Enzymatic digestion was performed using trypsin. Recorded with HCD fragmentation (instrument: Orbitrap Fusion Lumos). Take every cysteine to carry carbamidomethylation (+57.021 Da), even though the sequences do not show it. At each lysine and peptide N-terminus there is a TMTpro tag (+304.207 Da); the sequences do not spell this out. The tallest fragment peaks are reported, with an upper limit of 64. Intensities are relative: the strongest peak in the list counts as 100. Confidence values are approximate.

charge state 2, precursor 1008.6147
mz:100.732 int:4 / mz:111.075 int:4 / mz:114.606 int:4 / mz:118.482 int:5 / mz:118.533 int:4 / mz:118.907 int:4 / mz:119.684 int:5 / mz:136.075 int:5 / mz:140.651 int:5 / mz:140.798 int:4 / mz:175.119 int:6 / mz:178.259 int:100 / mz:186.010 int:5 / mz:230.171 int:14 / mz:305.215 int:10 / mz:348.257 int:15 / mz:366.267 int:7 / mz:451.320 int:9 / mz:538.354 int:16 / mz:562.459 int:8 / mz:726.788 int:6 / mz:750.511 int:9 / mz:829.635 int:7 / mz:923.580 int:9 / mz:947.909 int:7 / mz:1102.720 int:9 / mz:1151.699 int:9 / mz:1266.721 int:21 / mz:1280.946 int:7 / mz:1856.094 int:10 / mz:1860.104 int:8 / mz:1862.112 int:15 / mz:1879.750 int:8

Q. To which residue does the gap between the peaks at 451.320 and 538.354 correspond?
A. The spacing of 87.034 matches serine (S), whose residue mass is 87.032.

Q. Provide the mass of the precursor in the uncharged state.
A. 2015.215 Da, i.e. (m/z − 1.00728) × 2.

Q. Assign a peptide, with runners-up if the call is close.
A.
1. GEKLDDLVSK	99%

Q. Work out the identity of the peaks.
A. 305.215: intact tag; 451.320: y1; 538.354: y2; 750.511: y4; 923.580: b3; 1151.699: b5; 1266.721: b6

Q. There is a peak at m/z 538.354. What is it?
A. It is y2 at m/z 538.354: the last 2 residues (SK), charge 1+.

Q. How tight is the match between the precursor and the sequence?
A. The calculated m/z is 1008.6115, so the error is +3.2 ppm.